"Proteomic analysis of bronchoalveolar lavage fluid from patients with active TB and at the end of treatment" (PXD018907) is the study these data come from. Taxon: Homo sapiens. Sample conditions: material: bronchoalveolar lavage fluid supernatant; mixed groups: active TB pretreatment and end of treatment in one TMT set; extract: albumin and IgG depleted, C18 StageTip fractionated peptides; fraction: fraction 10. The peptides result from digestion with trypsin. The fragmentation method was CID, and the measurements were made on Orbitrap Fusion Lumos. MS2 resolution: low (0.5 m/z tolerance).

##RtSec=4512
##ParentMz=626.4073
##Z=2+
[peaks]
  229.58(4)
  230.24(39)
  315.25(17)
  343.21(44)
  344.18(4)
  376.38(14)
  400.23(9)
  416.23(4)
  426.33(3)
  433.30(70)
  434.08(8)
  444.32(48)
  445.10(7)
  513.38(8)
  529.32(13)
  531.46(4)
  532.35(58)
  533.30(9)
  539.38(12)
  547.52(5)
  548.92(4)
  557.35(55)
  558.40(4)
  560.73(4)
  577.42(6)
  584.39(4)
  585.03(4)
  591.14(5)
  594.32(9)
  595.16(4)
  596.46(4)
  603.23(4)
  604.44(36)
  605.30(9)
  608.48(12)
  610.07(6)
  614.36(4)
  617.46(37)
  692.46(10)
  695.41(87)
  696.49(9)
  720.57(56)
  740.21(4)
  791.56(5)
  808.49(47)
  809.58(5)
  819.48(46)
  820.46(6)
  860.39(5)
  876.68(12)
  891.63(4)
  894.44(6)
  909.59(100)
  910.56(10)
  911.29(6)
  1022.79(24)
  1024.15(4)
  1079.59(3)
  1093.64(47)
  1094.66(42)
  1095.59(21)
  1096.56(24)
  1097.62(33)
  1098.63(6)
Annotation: 376.38 = y1 | 433.30 = y2 | 532.35 = y3 | 695.41 = y4 | 808.49 = y5 | 909.59 = y6 | 343.21 = b1 | 444.32 = b2 | 557.35 = b3 | 720.57 = b4 | 819.48 = b5 | 876.68 = b6 | 891.63 = y6-H2O | 426.33 = b2-H2O | 539.38 = b3-H2O | 315.25 = a1 | 529.32 = a3 | 692.46 = a4 | 617.46 = p-H2O++ | 533.30 = y3 iso1 | 558.40 = b3 iso1 | 696.49 = y4 iso1 | 809.58 = y5 iso1 | 820.46 = b5 iso1 | 910.56 = y6 iso1
Leading candidate: [TMT6plex]-LTLYVGK[TMT6plex]
Chance of being right: 0.99
Mods: a TMT 6/10/11-plex tag on the N-terminus and a TMT 6/10/11-plex tag on K7
Formula: C54[13C]8H104N10[15N]2O14
Theoretical neutral mass: 1250.8004 Da
Explained intensity: 64%
Observed mass: 1250.800 Da
Termini: one end was not made by the enzyme